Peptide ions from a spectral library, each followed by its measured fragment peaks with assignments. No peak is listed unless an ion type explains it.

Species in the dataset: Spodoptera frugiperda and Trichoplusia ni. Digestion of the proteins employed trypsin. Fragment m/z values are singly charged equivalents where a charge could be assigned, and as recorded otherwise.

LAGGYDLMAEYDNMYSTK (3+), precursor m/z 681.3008
> (129.102 4) y1-H2O
> (136.076 66) Y immonium
> (147.113 9) y1
> (157.133 14) a2
> (173.092 8) int. AE-CO
> (175.090 3) int. MA-CO
> (185.128 15) b2
> (201.088 15) int. AE
> (203.085 3) int. MA
> (230.077 7) int. DN
> (233.094 3) int. YS-H2O
> (248.161 14) y2
> (251.103 3) int. YS
> (278.114 3) int. GGY
> (279.099 11) int. YD
> (332.127 3) int. MAE
> (335.193 40) y3
> (336.121 3) int. GYD
> (361.117 7) int. DNM
> (393.141 34) int. YDN
> (462.232 3) b5
> (498.257 40) y4
> (524.184 4) int. YDNM
> (549.267 4) a6
> (559.250 15) b6-H2O
> (577.263 39) b6
> (629.291 12) y5
> (662.349 20) a7
> (672.337 7) b7-H2O
> (690.350 42) b7
> (743.337 43) y6
> (793.394 3) a8
> (821.392 7) b8
> (841.338 3) y7-NH3
> (858.367 74) y7
> (1003.412 10) y8-H2O
> (1021.431 100) y8
> (1132.470 10) y9-H2O
> (1150.472 29) y9
> (1221.514 64) y10
> (1352.554 11) y11
How sure: 0.99

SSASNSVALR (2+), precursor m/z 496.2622
> (147.077 24) a2
> (157.061 32) b2-H2O
> (175.071 23) b2
> (175.119 17) y1
> (228.098 24) b3-H2O
> (246.112 5) b3
> (288.204 7) y2
> (359.240 26) y3
> (458.309 10) y4
> (545.341 25) y5
> (659.388 49) y6
> (746.417 100) y7
> (817.456 75) y8
How sure: 0.99

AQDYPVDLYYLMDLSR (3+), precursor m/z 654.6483
> (136.076 100) Y immonium
> (200.102 5) b2
> (312.154 9) int. PVD
> (375.235 19) y3
> (478.194 6) b4
> (490.266 22) y4
> (621.305 79) y5
> (734.388 41) y6
> (897.448 81) y7
> (902.428 11) b8
> (1060.514 28) y8
> (1065.481 9) b9
> (1288.630 8) y10
How sure: 0.99

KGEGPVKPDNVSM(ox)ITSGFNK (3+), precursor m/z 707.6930
> (120.080 28) F immonium
> (129.102 100) y1-H2O
> (130.086 7) y1-NH3
> (147.113 23) y1
> (186.124 10) b2
> (197.129 7) int. PV
> (213.087 8) int. PD
> (215.140 7) int. IT
> (226.119 20) b5-H2O++
> (261.155 40) y2
> (315.167 11) b3
> (327.130 19) int. PDN
> (372.185 9) b4
> (426.198 8) int. PDNV
> (454.746 7) b9++
> (465.249 18) y4
> (552.283 66) y5
> (561.301 19) b11++
> (568.313 44) b6
> (604.823 8) b12++
> (653.326 88) y6
> (696.406 80) b7
> (766.414 72) y7
> (848.423 7) b17-H2O++
> (895.434 9) y8-H2O
> (908.488 8) b9
> (913.450 19) y8
> (936.483 77) y9-CH4SO
> (1000.479 66) y9
> (1005.501 19) b10-NH3
> (1022.517 17) b10
> (1093.601 70) a11
> (1121.600 11) b11
> (1361.673 9) y13-CH4SO
> (1425.683 26) y13
> (1992.989 17) y19
How sure: 0.99